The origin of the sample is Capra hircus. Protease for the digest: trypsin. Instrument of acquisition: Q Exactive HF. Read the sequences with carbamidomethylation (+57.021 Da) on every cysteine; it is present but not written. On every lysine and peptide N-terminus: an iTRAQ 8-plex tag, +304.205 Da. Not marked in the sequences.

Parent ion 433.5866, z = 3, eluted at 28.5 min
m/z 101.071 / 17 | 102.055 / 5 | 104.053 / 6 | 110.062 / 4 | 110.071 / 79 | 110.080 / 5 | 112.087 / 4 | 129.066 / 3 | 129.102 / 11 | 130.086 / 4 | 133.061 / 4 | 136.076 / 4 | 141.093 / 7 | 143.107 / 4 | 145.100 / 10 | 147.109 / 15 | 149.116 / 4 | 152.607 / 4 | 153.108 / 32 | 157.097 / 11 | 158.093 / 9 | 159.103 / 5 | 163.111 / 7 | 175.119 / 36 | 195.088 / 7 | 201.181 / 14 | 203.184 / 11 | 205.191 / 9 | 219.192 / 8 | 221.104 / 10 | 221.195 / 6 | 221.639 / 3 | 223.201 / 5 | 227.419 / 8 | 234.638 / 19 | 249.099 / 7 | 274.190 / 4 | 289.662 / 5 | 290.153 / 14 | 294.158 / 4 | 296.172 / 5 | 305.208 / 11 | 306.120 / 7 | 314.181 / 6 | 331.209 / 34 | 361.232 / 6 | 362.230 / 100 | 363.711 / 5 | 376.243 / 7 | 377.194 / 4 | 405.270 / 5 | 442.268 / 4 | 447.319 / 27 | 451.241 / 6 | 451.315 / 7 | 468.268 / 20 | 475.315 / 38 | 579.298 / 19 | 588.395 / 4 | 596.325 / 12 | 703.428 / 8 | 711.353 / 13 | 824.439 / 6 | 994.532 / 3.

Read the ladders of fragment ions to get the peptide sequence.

The neutral mass is 1297.738 Da for the 3+ precursor at m/z 433.5866.

Beginning at water plus a proton (19.018), read the y ions from the C-terminus:
y1 175.119: +156.101 = R
y2 274.190: +99.071 = V
y3 331.209: +57.019 = G
y4 468.268: +137.059 = H
y5 596.325: +128.057 = Q
y6 711.353: +115.028 = D
y7 824.439: +113.086 = L/I
From the last y ion to the intact peptide (MH+): 474.31 = a gap consistent with A + V, or G + L/I, after taking off the terminal +304.21

In the b series, reading runs from the N-terminus and begins at a proton (1.007):
b1 362.230: +361.223 = G with the terminal +304.21
b2 475.315: +113.085 = L/I
b3 588.395: +113.080 = L/I
b4 703.428: +115.033 = D

Match = GLLDQHGVR, mass (calc.) = 1297.741 Da. Note that the steps do not separate L from I.

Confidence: 99%
Ions assigned: 175.119 [y1], 274.190 [y2], 331.209 [y3], 468.268 [y4], 234.638 [y4²⁺], 596.325 [y5], 711.353 [y6], 824.439 [y7], 362.230 [b1], 475.315 [b2], 588.395 [b3], 703.428 [b4], 158.093 [y1-NH3], 314.181 [y3-NH3], 451.241 [y4-NH3], 579.298 [y5-NH3], 290.153 [y5-NH3²⁺], 447.319 [a2], 129.102 [internal GV-CO], 157.097 [internal GV], 195.088 [internal HG], 294.158 [internal HGV], 101.071 [immonium Q], 110.071 [immonium H], 112.087 [immonium R-NH3]